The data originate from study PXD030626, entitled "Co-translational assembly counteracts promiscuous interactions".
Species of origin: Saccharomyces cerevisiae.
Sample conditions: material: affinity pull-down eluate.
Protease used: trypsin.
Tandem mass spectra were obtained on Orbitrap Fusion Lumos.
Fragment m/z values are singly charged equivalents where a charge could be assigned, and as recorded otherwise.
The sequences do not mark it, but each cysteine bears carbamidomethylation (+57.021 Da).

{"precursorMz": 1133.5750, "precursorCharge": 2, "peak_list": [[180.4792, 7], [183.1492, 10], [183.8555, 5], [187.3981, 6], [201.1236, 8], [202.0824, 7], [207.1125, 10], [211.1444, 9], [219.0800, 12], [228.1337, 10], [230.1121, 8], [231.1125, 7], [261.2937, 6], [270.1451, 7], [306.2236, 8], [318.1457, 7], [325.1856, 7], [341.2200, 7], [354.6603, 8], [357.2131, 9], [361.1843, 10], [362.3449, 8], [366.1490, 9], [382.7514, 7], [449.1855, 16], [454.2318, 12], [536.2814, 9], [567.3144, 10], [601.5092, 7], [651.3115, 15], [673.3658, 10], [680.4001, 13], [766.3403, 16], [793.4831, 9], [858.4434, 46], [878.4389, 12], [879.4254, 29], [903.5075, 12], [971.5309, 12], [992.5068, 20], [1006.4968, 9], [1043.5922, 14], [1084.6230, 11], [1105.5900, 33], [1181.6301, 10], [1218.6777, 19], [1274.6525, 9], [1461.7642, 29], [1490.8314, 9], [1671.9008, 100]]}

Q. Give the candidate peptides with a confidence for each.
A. MSFTQPINEILILN(+0.98)DNFQK
Confidence: firm

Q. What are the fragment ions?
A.
ion	m/z
y14	1671.9008
y9	1105.5900
y7	879.4254
y12	1461.7642
y8	992.5068
y10	1218.6777
y6	766.3403
b4-H2O	449.1855
y5	651.3115
int(PINEIL)	680.4001
int(PINE)	454.2318
b2	219.0800
int(PI-CO)	183.1492
int(IN)	228.1337
int(PINEI)	567.3144
b3	366.1490
b11	1274.6525
y4	536.2814
int(PI)	211.1444
int(TQ)	230.1121
int(PIN)	325.1856

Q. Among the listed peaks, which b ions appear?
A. b2, b3 and b11.

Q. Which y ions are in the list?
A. y4, y5, y6, y7, y8, y9, y10, y12 and y14.